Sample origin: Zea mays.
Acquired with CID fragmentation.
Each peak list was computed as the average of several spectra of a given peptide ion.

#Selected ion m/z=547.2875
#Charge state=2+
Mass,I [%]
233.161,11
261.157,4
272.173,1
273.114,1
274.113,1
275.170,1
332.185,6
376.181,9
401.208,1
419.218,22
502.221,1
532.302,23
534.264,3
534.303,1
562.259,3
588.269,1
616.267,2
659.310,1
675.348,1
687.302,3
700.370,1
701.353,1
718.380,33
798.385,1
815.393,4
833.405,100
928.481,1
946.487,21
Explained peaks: y3+ (275.17), y4+ (332.19), y5+ (419.22), y6+ (532.30), y7+ (718.38), y8+ (833.41), y9+ (946.49), b2+ (261.16), b3+ (376.18), b4+ (562.26), b5+ (675.35), y5-H2O+ (401.21), y7-H2O+ (700.37), y7-NH3+ (701.35), y8-H2O+ (815.39), y9-H2O+ (928.48), a2+ (233.16), a4+ (534.26), int. SGGA (273.11), int. DWLS (502.22)
Plausible peptides:
#1 FLDWLSGGAK: 99%
Modifications: none; Chemical formula: C52H76N12O14; Monoisotopic mass: 1092.5604 Da